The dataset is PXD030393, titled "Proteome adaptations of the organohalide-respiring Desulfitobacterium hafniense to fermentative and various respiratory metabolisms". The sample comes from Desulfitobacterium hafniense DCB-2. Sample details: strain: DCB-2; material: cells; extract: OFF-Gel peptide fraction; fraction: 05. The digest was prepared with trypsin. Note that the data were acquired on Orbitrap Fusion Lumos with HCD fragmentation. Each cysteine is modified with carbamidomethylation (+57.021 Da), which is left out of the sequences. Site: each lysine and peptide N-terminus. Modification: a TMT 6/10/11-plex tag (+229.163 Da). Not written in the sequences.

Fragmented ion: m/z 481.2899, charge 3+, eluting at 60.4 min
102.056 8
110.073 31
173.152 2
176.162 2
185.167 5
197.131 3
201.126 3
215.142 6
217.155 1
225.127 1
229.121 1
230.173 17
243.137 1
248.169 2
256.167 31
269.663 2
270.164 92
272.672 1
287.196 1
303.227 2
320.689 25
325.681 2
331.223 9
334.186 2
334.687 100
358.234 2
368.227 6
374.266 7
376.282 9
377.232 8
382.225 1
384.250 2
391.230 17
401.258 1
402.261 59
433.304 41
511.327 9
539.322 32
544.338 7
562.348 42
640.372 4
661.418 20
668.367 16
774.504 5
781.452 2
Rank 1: TAHELVEGK
Assignment confidence: 0.99
Close rivals: none
Molecular formula: C58[13C]8H110N14[15N]2O19
Calculated monoisotopic mass: 1440.8342 Da
Precursor mass error: +9.5 ppm
Share of listed intensity explained: 86%
Organism: Desulfitobacterium hafniense
Observed mass: 1440.848 Da
Stretches of unproven order: none
Peak annotations:
334.687 b4^2
270.164 b3^2
402.261 b2
562.348 y3
433.304 y2
539.322 b3
110.073 imm. H
661.418 y4
230.173 intact tag
391.230 b5^2
668.367 b4
331.223 b1
376.282 y1
511.327 a3
102.056 imm. E
544.338 y3-18
374.266 a2
215.142 internal EL-28
774.504 y5
640.372 a4
201.126 internal VE-28
781.452 b5
384.250 b2-18
303.227 a1
325.681 b4-18^2
229.121 internal VE
272.672 y3-18^2
382.225 b5-18^2
225.127 internal EL-18
217.155 y2^2
243.137 internal EL